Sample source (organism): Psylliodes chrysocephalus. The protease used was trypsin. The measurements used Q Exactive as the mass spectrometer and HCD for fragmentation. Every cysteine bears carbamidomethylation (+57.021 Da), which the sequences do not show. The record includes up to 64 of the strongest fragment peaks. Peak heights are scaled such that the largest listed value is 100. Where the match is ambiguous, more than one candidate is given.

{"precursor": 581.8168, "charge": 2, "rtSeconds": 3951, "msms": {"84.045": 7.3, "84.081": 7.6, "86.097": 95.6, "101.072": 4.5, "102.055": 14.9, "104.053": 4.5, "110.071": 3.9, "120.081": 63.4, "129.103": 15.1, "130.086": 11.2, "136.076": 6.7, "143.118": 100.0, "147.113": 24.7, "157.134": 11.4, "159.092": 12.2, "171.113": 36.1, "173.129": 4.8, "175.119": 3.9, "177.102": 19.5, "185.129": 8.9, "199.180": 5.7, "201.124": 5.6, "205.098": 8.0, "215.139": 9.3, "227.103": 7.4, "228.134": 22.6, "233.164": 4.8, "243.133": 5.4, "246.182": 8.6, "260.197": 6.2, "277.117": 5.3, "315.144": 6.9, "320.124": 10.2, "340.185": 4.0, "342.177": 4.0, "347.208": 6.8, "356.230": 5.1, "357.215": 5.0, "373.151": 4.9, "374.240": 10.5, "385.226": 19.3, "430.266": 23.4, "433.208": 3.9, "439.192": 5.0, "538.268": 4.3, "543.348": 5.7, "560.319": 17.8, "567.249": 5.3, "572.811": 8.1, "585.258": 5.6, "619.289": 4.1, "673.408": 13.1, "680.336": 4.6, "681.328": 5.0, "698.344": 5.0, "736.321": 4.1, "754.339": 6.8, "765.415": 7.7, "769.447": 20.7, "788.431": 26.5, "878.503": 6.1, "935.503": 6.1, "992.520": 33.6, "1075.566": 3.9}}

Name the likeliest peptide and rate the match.
#1 GLGFDLWQVK: 0.99

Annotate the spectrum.
84.05 -> imm(Q-NH3), 84.08 -> imm(K-NH3), 86.10 -> imm(L/I), 101.07 -> imm(Q), 120.08 -> imm(F), 129.10 -> y1-H2O, 130.09 -> y1-NH3, 143.12 -> a2, 147.11 -> y1, 159.09 -> imm(W), 171.11 -> b2, 177.10 -> int. GF-CO, 205.10 -> int. GF, 228.13 -> b3, 246.18 -> y2, 315.14 -> int. WQ, 320.12 -> int. GFD, 356.23 -> y3-H2O, 357.22 -> y3-NH3, 374.24 -> y3, 433.21 -> int. LGFD, 560.32 -> y4, 572.81 -> parent-H2O²⁺, 673.41 -> y5, 788.43 -> y6, 935.50 -> y7, 992.52 -> y8

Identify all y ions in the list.
y1, y2, y3, y4, y5, y6, y7 and y8.

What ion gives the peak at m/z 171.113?
m/z 171.113 corresponds to b2, i.e. the first 2 residues (GL), charge 1+.